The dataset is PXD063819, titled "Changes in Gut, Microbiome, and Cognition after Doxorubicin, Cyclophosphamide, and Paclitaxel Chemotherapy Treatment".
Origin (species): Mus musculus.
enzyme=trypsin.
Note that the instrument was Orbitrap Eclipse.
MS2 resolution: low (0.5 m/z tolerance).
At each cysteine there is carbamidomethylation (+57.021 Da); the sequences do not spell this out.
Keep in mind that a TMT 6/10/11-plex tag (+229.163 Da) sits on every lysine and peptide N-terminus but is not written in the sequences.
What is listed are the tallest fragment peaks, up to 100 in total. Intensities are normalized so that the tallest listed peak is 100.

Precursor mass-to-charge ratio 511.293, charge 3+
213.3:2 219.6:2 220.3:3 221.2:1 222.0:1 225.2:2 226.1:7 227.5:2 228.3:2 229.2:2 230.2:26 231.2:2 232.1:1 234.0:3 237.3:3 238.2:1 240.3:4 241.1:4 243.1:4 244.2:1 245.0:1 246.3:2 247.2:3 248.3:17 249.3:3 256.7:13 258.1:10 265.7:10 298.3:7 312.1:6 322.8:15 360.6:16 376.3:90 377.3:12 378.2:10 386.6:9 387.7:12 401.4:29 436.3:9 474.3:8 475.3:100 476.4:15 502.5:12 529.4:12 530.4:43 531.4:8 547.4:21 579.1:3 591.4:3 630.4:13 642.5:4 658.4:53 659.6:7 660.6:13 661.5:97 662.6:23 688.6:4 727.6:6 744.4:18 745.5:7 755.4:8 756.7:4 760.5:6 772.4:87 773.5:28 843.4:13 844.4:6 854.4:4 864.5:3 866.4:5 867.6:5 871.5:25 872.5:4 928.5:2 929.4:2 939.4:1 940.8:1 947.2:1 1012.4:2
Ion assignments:
376.3  y1 +K
475.3  y2 +V
661.5  y3 +W
760.5  y4 +V
401.4  b2 +GN
530.4  b3 +E
265.7  b3 2+
658.4  b4 +Q
772.4  b5 +N
386.6  b5 2+
871.5  b6 +V
436.3  b6 2+
529.4  b7 2+ +W
755.4  b5-NH3
377.3  y1 iso1
476.4  y2 iso1
531.4  b3 iso1
659.6  b4 iso1
662.6  y3 iso1
773.5  b5 iso1
872.5  b6 iso1
Putative IDs:
  GNEQNVWVK 99%
Mods: only the fixed ones; Theoretical neutral mass: 1530.8560 Da; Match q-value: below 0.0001; Protein's organism: Mus musculus; Neutral mass: 1530.857 Da; Stretches of unproven order: G1-N2